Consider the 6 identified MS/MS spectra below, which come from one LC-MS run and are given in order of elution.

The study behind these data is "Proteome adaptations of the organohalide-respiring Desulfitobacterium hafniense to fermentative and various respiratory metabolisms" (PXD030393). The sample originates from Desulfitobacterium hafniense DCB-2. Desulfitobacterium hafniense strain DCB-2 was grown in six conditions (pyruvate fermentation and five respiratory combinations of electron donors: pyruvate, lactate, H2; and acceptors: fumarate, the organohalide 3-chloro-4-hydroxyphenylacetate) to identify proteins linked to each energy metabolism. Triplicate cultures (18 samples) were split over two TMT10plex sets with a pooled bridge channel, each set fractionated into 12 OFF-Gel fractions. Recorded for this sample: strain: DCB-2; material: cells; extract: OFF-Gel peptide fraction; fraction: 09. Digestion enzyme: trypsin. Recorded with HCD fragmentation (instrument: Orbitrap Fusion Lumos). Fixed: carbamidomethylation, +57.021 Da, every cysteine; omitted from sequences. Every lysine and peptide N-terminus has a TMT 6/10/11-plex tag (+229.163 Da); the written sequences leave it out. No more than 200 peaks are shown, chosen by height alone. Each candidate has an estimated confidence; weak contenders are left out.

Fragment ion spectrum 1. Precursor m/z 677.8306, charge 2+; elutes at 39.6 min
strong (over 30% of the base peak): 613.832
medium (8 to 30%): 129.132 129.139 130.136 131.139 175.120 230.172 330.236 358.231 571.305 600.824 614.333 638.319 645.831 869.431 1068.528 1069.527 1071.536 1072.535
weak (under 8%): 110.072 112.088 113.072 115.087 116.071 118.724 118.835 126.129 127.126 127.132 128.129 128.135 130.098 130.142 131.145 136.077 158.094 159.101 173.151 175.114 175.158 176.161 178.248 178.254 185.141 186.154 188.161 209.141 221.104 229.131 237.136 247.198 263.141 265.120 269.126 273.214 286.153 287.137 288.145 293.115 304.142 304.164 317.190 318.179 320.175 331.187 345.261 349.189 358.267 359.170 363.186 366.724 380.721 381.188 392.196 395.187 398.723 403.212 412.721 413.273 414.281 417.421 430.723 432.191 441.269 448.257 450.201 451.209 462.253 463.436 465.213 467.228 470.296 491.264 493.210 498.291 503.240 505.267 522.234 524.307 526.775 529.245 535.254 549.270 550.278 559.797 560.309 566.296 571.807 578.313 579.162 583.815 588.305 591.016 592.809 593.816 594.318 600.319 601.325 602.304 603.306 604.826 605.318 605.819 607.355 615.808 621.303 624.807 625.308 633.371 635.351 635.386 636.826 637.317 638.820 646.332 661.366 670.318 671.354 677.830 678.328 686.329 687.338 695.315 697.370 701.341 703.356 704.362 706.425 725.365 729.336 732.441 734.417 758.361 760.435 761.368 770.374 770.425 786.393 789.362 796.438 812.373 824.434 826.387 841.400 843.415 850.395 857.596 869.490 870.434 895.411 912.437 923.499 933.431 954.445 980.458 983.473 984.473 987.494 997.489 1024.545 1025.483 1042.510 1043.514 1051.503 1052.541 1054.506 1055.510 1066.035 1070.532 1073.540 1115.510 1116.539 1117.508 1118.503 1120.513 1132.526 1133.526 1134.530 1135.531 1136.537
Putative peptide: QM(ox)M(ox)HVYER 90%
Peak identities:
110.072	imm. H
112.088	imm. R-NH3
126.129	reporter ion
127.126	reporter ion
127.132	reporter ion
128.129	reporter ion
128.135	reporter ion
129.132	reporter ion
129.139	reporter ion
130.136	reporter ion
130.142	reporter ion
131.139	reporter ion
131.145	reporter ion
136.077	imm. Y
158.094	y1-NH3
175.120	y1
230.172	tag ion
286.153	y2-H2O
287.137	y2-NH3
304.164	y2
330.236	a1
358.231	b1
395.187	b4 2+
441.269	b2-CH4SO
450.201	y3-NH3
451.209	y3-NH3 isotope
467.228	y3
505.267	b2
549.270	y4-NH3
566.296	y4
588.305	b3-CH4SO
645.831	prec-CH4SO 2+
646.332	prec-CH4SO 2+ isotope
677.830	prec 2+
678.328	prec 2+ isotope
686.329	y5-NH3
687.338	y5-NH3 isotope
703.356	y5
704.362	y5 isotope
725.365	b4-CH4SO
761.368	a4
786.393	y6-CH4SO
789.362	b4
824.434	b5-CH4SO
850.395	y6
933.431	y7-CH4SO
987.494	b6-CH4SO
1051.503	b6
1116.539	b7-CH4SO

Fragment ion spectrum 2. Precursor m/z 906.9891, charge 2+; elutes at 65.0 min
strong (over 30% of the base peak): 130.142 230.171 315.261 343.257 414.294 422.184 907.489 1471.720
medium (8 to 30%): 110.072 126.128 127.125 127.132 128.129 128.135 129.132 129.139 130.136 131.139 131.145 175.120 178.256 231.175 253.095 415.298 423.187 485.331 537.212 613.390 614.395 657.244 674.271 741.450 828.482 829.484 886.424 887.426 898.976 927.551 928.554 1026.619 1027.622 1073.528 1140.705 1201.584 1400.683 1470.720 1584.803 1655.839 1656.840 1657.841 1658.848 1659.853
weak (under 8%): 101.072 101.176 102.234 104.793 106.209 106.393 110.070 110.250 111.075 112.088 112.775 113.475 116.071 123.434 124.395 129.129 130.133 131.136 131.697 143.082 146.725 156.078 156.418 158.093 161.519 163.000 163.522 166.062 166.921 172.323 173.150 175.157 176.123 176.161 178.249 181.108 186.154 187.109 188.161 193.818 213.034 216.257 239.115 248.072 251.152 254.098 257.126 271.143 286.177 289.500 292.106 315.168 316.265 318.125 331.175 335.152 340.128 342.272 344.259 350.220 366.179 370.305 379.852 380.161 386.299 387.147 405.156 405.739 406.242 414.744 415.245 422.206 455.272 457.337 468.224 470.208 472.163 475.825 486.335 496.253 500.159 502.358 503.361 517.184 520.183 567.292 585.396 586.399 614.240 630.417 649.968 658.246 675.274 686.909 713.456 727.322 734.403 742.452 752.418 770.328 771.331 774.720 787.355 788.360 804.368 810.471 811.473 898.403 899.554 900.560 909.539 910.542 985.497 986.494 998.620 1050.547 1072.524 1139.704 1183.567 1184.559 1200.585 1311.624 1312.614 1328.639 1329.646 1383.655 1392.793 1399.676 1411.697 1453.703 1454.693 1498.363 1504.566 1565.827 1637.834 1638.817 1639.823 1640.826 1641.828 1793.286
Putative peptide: IAAQQSVVIHDSCR 99%
Peak identities:
101.072	imm. Q
110.072	imm. H
111.075	imm. H isotope
112.088	imm. R-NH3
126.128	reporter ion
127.125	reporter ion
127.132	reporter ion
128.129	reporter ion
128.135	reporter ion
129.129	reporter ion
129.132	reporter ion
129.139	reporter ion
130.133	reporter ion
130.136	reporter ion
130.142	reporter ion
131.136	reporter ion
131.139	reporter ion
131.145	reporter ion
143.082	internal AA
158.093	y1-NH3
175.120	y1
176.123	y1 isotope
187.109	internal SV
230.171	tag ion
231.175	tag ion isotope
248.072	internal SC
251.152	internal IH
253.095	internal HD
254.098	internal HD isotope
257.126	internal QQ
271.143	internal AAQ
286.177	internal SVV
315.168	internal QSV
315.261	a1
316.265	a1 isotope
318.125	y2-NH3
335.152	y2
340.128	internal HDS
343.257	b1
344.259	b1 isotope
350.220	internal VIH
366.179	internal IHD
386.299	a2
405.156	y3-NH3
414.294	b2
415.298	b2 isotope
422.184	y3
423.187	y3 isotope
457.337	a3
485.331	b3
486.335	b3 isotope
500.159	internal HDSC
520.183	y4-NH3
537.212	y4
585.396	a4
613.390	b4
614.395	b4 isotope
657.244	y5-NH3
658.246	y5-NH3 isotope
674.271	y5
675.274	y5 isotope
713.456	a5
741.450	b5
742.452	b5 isotope
770.328	y6-NH3
771.331	y6-NH3 isotope
787.355	y6
788.360	y6 isotope
810.471	b6-H2O
811.473	b6-H2O isotope
828.482	b6
829.484	b6 isotope
886.424	y7
887.426	y7 isotope
899.554	a7
900.560	a7 isotope
909.539	b7-H2O
910.542	b7-H2O isotope
927.551	b7
928.554	b7 isotope
985.497	y8
986.494	y8 isotope
998.620	a8
1026.619	b8
1072.524	y9
1139.704	b9
1183.567	y10-NH3
1200.585	y10
1311.624	y11-NH3
1328.639	y11
1399.676	y12
1453.703	y13-NH3
1470.720	y13

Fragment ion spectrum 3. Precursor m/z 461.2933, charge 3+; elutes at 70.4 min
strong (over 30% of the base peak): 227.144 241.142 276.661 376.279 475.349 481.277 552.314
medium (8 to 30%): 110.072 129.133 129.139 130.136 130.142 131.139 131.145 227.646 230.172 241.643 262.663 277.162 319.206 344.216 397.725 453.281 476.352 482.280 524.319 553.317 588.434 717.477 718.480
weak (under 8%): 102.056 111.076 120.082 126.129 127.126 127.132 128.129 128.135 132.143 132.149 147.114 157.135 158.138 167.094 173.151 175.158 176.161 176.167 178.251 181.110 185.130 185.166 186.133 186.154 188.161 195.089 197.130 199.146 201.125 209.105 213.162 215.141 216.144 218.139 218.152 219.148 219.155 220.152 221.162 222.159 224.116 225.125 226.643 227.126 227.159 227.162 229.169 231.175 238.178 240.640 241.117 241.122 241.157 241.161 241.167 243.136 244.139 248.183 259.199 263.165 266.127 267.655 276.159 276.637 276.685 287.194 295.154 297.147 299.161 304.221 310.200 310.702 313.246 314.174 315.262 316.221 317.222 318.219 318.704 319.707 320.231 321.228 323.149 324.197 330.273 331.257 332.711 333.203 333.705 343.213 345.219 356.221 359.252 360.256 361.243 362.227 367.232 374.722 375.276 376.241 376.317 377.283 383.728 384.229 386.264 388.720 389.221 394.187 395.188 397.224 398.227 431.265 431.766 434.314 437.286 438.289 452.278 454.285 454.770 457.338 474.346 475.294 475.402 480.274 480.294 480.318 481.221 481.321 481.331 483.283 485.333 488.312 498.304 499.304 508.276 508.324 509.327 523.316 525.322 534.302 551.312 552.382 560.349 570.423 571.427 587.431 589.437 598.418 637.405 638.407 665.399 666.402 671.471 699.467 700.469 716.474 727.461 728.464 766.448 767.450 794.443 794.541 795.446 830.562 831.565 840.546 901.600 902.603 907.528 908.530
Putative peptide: GGHAIELVK 99%
Peak identities:
102.056	imm. E
110.072	imm. H
111.076	imm. H isotope
126.129	reporter ion
127.126	reporter ion
127.132	reporter ion
128.129	reporter ion
128.135	reporter ion
129.133	reporter ion
129.139	reporter ion
130.136	reporter ion
130.142	reporter ion
131.139	reporter ion
131.145	reporter ion
132.143	reporter ion isotope
132.149	reporter ion isotope
157.135	internal AI-CO
158.138	internal AI-CO isotope
167.094	internal GH-CO
181.110	internal HA-CO
185.130	internal AI
185.166	internal LV-CO
186.133	internal AI isotope
195.089	internal GH
209.105	internal HA
213.162	internal LV
215.141	internal IE-CO
216.144	internal IE-CO isotope
225.125	internal IE-H2O
230.172	tag ion
231.175	tag ion isotope
238.178	y2 2+
241.142	b3 2+
243.136	internal IE
244.139	internal IE isotope
259.199	a1
266.127	internal GHA
267.655	b4-H2O 2+
276.661	b4 2+
277.162	b4 2+ isotope
287.194	b1
314.174	internal AIE
316.221	a2
317.222	a2 isotope
324.197	b5-H2O 2+
333.203	b5 2+
333.705	b5 2+ isotope
344.216	b2
345.219	b2 isotope
356.221	internal IEL
359.252	y1-NH3
360.256	y1-NH3 isotope
376.279	y1
377.283	y1 isotope
388.720	b6-H2O 2+
389.221	b6-H2O 2+ isotope
397.725	b6 2+
398.227	b6 2+ isotope
453.281	a3
454.285	a3 isotope
457.338	y2-H2O
475.349	y2
476.352	y2 isotope
481.277	b3
482.280	b3 isotope
483.283	b3 2nd isotope
524.319	a4
525.322	a4 isotope
534.302	b4-H2O
552.314	b4
553.317	b4 isotope
570.423	y3-H2O
571.427	y3-H2O isotope
588.434	y3
589.437	y3 isotope
637.405	a5
638.407	a5 isotope
665.399	b5
666.402	b5 isotope
699.467	y4-H2O
700.469	y4-H2O isotope
717.477	y4
718.480	y4 isotope
766.448	a6
767.450	a6 isotope
794.443	b6
795.446	b6 isotope
830.562	y5
831.565	y5 isotope
901.600	y6
902.603	y6 isotope
907.528	b7
908.530	b7 isotope

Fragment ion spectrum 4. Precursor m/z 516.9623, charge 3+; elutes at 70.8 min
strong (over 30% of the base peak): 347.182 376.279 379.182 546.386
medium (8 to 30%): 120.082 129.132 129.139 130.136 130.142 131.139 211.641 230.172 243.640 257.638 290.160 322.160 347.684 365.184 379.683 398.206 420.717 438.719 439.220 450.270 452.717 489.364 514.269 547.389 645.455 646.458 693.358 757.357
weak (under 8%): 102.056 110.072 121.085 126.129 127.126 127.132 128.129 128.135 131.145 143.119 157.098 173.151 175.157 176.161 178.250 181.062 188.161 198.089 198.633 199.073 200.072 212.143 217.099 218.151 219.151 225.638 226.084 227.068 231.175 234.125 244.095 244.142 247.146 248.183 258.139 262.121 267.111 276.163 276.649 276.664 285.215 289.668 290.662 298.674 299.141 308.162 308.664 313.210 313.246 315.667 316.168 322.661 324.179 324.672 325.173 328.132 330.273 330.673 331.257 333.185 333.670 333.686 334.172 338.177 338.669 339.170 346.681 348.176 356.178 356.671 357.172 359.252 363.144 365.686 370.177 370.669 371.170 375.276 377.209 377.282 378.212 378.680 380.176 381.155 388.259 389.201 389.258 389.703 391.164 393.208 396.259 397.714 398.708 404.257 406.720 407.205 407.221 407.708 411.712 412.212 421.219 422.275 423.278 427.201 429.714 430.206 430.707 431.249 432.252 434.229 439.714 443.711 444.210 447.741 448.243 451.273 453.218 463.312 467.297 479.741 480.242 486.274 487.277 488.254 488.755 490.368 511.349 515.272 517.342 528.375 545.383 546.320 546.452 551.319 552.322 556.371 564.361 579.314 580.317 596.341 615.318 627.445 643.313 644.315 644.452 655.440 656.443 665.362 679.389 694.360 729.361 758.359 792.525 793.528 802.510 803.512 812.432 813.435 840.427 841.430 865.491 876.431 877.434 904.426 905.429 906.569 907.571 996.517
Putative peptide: M(ox)HENFVGLK 99%
Peak identities:
102.056	imm. E
110.072	imm. H
120.082	imm. F
121.085	imm. F isotope
126.129	reporter ion
127.126	reporter ion
127.132	reporter ion
128.129	reporter ion
128.135	reporter ion
129.132	reporter ion
129.139	reporter ion
130.136	reporter ion
130.142	reporter ion
131.139	reporter ion
131.145	reporter ion
157.098	internal VG
219.151	internal FV-CO
226.084	internal EN-H2O
230.172	tag ion
231.175	tag ion isotope
234.125	internal NF-CO
244.095	internal EN
247.146	internal FV
257.638	b2 2+
258.139	b2 2+ isotope
262.121	internal NF
267.111	internal HE
322.160	b3 2+
322.661	b3 2+ isotope
359.252	y1-NH3
363.144	internal HEN-H2O
370.177	b4-H2O 2+
370.669	b4-NH3 2+
371.170	b4-NH3 2+ isotope
376.279	y1
377.209	b1
377.282	y1 isotope
378.212	b1 isotope
379.182	b4 2+
379.683	b4 2+ isotope
381.155	internal HEN
391.164	internal ENF
443.711	b5-H2O 2+
444.210	b5-H2O 2+ isotope
450.270	b2-CH4SO
451.273	b2-CH4SO isotope
452.717	b5 2+
453.218	b5 2+ isotope
486.274	a2
487.277	a2 isotope
489.364	y2
490.368	y2 isotope
514.269	b2
515.272	b2 isotope
528.375	y3-H2O
546.386	y3
547.389	y3 isotope
579.314	b3-CH4SO
580.317	b3-CH4SO isotope
615.318	a3
627.445	y4-H2O
643.313	b3
644.315	b3 isotope
645.455	y4
646.458	y4 isotope
693.358	b4-CH4SO
694.360	b4-CH4SO isotope
729.361	a4
757.357	b4
758.359	b4 isotope
792.525	y5
793.528	y5 isotope
840.427	b5-CH4SO
841.430	b5-CH4SO isotope
876.431	a5
877.434	a5 isotope
904.426	b5
905.429	b5 isotope
906.569	y6
907.571	y6 isotope
996.517	b7-CH4SO

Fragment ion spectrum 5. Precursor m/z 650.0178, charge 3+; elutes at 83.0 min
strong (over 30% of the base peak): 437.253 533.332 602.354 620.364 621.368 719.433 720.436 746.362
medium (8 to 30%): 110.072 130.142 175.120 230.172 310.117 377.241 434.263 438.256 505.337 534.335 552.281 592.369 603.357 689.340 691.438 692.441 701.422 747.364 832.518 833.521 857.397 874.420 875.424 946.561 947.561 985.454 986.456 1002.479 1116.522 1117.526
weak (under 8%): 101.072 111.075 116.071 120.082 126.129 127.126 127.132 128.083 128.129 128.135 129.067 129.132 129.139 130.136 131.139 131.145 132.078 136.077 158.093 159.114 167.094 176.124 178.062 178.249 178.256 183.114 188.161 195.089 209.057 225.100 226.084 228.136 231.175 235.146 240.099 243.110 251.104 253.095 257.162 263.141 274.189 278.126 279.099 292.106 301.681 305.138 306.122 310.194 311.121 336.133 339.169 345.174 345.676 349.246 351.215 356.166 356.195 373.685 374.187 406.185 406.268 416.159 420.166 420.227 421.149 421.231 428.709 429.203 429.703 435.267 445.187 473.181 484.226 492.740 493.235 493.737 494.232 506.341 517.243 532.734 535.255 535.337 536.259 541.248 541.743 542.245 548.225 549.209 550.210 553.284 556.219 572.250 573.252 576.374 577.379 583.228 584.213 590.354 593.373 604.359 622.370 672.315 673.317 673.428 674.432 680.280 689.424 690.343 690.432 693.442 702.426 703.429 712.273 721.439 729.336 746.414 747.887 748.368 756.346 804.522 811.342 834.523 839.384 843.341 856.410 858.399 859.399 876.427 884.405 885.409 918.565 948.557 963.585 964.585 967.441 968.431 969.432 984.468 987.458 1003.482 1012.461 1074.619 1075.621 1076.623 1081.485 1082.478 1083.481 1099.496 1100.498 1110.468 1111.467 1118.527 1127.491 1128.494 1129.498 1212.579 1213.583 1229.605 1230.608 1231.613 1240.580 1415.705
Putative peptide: FGVSVLNQQGHDYVR 99%
Peak identities:
101.072	imm. Q
110.072	imm. H
111.075	imm. H isotope
120.082	imm. F
126.129	reporter ion
127.126	reporter ion
127.132	reporter ion
128.129	reporter ion
128.135	reporter ion
129.132	reporter ion
129.139	reporter ion
130.136	reporter ion
130.142	reporter ion
131.139	reporter ion
131.145	reporter ion
136.077	imm. Y
158.093	y1-NH3
167.094	internal GH-CO
175.120	y1
176.124	y1 isotope
195.089	internal GH
225.100	internal HD-CO
228.136	internal LN
230.172	tag ion
231.175	tag ion isotope
235.146	internal YV-CO
243.110	internal NQ
251.104	internal DY-CO
253.095	internal HD
257.162	y2-NH3
263.141	internal YV
274.189	y2
279.099	internal DY
310.117	internal GHD
311.121	internal GHD isotope
345.174	y5 2+
345.676	y5 2+ isotope
349.246	a1
356.195	internal LNQ
373.685	y6 2+
374.187	y6 2+ isotope
377.241	b1
406.268	a2
416.159	internal HDY
420.227	y3-NH3
428.709	y7-H2O 2+
429.203	y7-NH3 2+
429.703	y7-NH3 2+ isotope
434.263	b2
435.267	b2 isotope
437.253	y3
438.256	y3 isotope
473.181	internal GHDY
492.740	y8-H2O 2+
493.235	y8-NH3 2+
493.737	y8-NH3 2+ isotope
505.337	a3
506.341	a3 isotope
533.332	b3
534.335	b3 isotope
535.255	y4-NH3
535.337	b3 2nd isotope
552.281	y4
553.284	y4 isotope
592.369	a4
593.373	a4 isotope
602.354	b4-H2O
603.357	b4-H2O isotope
604.359	b4-H2O 2nd isotope
620.364	b4
621.368	b4 isotope
622.370	b4 2nd isotope
672.315	y5-NH3
673.317	y5-NH3 isotope
689.340	y5
690.343	y5 isotope
691.438	a5
692.441	a5 isotope
693.442	a5 2nd isotope
701.422	b5-H2O
702.426	b5-H2O isotope
703.429	b5-H2O 2nd isotope
719.433	b5
720.436	b5 isotope
721.439	b5 2nd isotope
729.336	y6-NH3
746.362	y6
747.364	y6 isotope
747.887	b12-NH3 2+
748.368	y6 2nd isotope
804.522	a6
832.518	b6
833.521	b6 isotope
834.523	b6 2nd isotope
856.410	y7-H2O
857.397	y7-NH3
858.399	y7-NH3 isotope
859.399	y7-NH3 2nd isotope
874.420	y7
875.424	y7 isotope
876.427	y7 2nd isotope
918.565	a7
946.561	b7
947.561	b7 isotope
948.557	b7 2nd isotope
984.468	y8-H2O
985.454	y8-NH3
986.456	y8-NH3 isotope
987.458	y8-NH3 2nd isotope
1002.479	y8
1003.482	y8 isotope
1074.619	b8
1075.621	b8 isotope
1076.623	b8 2nd isotope
1099.496	y9-NH3
1100.498	y9-NH3 isotope
1116.522	y9
1117.526	y9 isotope
1118.527	y9 2nd isotope
1212.579	y10-NH3
1213.583	y10-NH3 isotope
1229.605	y10
1230.608	y10 isotope
1231.613	y10 2nd isotope
1415.705	y12

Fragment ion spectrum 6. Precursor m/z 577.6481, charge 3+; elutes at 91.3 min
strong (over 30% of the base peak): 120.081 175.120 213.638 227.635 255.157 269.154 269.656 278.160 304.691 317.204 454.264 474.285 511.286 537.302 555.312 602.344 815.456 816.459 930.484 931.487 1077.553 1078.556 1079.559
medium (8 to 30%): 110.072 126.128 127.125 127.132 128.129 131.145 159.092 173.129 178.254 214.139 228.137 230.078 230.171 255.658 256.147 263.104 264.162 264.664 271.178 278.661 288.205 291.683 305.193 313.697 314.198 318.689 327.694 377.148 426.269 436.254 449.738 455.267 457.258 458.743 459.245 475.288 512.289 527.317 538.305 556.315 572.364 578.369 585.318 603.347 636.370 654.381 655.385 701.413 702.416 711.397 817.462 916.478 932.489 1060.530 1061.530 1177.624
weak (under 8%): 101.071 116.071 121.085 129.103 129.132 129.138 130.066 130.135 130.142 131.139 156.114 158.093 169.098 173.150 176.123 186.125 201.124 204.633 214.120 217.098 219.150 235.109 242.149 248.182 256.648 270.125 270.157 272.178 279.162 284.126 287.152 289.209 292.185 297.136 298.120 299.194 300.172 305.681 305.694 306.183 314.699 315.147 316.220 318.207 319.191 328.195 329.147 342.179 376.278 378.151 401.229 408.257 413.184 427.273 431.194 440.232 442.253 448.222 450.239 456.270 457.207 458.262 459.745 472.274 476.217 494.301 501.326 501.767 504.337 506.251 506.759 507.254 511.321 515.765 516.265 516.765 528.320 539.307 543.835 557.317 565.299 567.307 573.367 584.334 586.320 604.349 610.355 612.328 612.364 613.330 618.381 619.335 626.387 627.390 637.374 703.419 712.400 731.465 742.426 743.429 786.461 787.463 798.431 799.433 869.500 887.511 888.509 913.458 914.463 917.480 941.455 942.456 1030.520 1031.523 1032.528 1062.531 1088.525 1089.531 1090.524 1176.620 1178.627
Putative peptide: SHTVFDNVQWLR 99%
Peak identities:
101.071	imm. Q
110.072	imm. H
120.081	imm. F
121.085	imm. F isotope
126.128	reporter ion
127.125	reporter ion
127.132	reporter ion
128.129	reporter ion
129.132	reporter ion
129.138	reporter ion
130.135	reporter ion
130.142	reporter ion
131.139	reporter ion
131.145	reporter ion
158.093	y1-NH3
159.092	imm. W
173.129	internal TV-CO
175.120	y1
176.123	y1 isotope
186.125	internal NV-CO
201.124	internal TV
214.120	internal NV
227.635	b2 2+
228.137	internal VQ
230.078	internal DN
230.171	tag ion
235.109	internal FD-CO
263.104	internal FD
269.154	b3-H2O 2+
269.656	b3-H2O 2+ isotope
270.157	b3-H2O 2+ 2nd isotope
271.178	y2-NH3
272.178	internal WL-CO
278.160	b3 2+
278.661	b3 2+ isotope
279.162	b3 2+ 2nd isotope
287.152	internal QW-CO
288.205	y2
300.172	internal WL
315.147	internal QW
317.204	b1
318.207	b1 isotope
318.689	b4-H2O 2+
319.191	b4-H2O 2+ isotope
327.694	b4 2+
328.195	b4 2+ isotope
329.147	internal DNV
342.179	internal NVQ
377.148	internal FDN
378.151	internal FDN isotope
401.229	b5 2+
426.269	a2
427.273	a2 isotope
436.254	b2-H2O
449.738	b6-H2O 2+
450.239	b6-H2O 2+ isotope
454.264	b2
455.267	b2 isotope
456.270	b2 2nd isotope
457.207	internal DNVQ
457.258	y3-NH3
458.262	y3-NH3 isotope
458.743	b6 2+
459.245	b6 2+ isotope
459.745	b6 2+ 2nd isotope
474.285	y3
475.288	y3 isotope
476.217	internal VFDN
506.759	b7-H2O 2+
515.765	b7 2+
516.265	b7 2+ isotope
516.765	b7 2+ 2nd isotope
527.317	a3
528.320	a3 isotope
537.302	b3-H2O
538.305	b3-H2O isotope
539.307	b3-H2O 2nd isotope
555.312	b3
556.315	b3 isotope
557.317	b3 2nd isotope
565.299	b8 2+
584.334	y4-H2O
585.318	y4-NH3
586.320	y4-NH3 isotope
602.344	y4
603.347	y4 isotope
604.349	y4 2nd isotope
626.387	a4
627.390	a4 isotope
636.370	b4-H2O
637.374	b4-H2O isotope
654.381	b4
655.385	b4 isotope
701.413	y5
702.416	y5 isotope
703.419	y5 2nd isotope
798.431	y6-NH3
799.433	y6-NH3 isotope
815.456	y6
816.459	y6 isotope
817.462	y6 2nd isotope
913.458	y7-NH3
914.463	y7-NH3 isotope
916.478	b6
917.480	b6 isotope
930.484	y7
931.487	y7 isotope
932.489	y7 2nd isotope
1030.520	b7
1031.523	b7 isotope
1032.528	b7 2nd isotope
1060.530	y8-NH3
1061.530	y8-NH3 isotope
1062.531	y8-NH3 2nd isotope
1077.553	y8
1078.556	y8 isotope
1079.559	y8 2nd isotope
1176.620	y9
1177.624	y9 isotope
1178.627	y9 2nd isotope